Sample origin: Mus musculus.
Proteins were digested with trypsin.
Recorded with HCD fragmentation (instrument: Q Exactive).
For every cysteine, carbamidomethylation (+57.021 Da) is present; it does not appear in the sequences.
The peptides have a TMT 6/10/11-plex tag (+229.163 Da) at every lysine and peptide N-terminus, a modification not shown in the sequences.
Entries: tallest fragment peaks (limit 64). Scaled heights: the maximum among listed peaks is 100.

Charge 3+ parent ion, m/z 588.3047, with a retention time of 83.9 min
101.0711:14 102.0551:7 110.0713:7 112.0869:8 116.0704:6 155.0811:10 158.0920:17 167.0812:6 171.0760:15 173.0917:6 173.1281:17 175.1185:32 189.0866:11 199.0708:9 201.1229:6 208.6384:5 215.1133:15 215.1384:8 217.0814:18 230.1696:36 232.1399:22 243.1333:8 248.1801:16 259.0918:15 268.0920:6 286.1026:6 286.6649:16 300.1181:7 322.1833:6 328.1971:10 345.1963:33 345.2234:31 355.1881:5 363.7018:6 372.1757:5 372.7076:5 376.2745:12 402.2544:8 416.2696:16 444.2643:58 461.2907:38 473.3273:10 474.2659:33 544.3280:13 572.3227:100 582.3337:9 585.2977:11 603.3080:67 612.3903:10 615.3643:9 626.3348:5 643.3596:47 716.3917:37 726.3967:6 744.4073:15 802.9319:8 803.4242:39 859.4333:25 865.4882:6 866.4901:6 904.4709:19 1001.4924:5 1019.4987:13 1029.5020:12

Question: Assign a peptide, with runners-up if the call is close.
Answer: DVQATDTSIEELGR
Match probability: 99%

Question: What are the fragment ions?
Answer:
mz,ion
101.07,imm. Q
102.06,imm. E
112.09,imm. R-NH3
155.08,internal AT-H2O
158.09,y1-NH3
171.08,internal TS-H2O
173.09,internal AT
173.13,internal SI-CO
175.12,y1
189.09,internal TS
199.07,internal TD-H2O
201.12,internal SI
215.11,y2-NH3
215.14,internal IE-CO
217.08,internal TD
230.17,tag ion
232.14,y2
243.13,internal IE
259.09,internal EE
328.20,y3-NH3
345.20,b1
345.22,y3
372.18,internal IEE
416.27,a2
444.26,b2
474.27,y4
544.33,a3
572.32,b3
585.30,y5-H2O
603.31,y5
615.36,a4
626.33,b4-NH3
643.36,b4
716.39,y6
726.40,b5-H2O
744.41,b5
803.42,y7
859.43,b6
904.47,y8
1001.49,y9-H2O
1019.50,y9
1029.50,b8-H2O

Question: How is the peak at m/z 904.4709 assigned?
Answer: The peak at m/z 904.4709 comes from y8, that is, the last 8 residues (TSIEELGR), charge 1+.

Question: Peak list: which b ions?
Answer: b1, b2, b3, b4, b5 and b6.

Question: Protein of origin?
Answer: Stomatin-like protein 2, mitochondrial (Stoml2, Q99JB2), residues 336 to 349.

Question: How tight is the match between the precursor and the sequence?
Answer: We calculate m/z 588.3055, so the error is -1.4 ppm.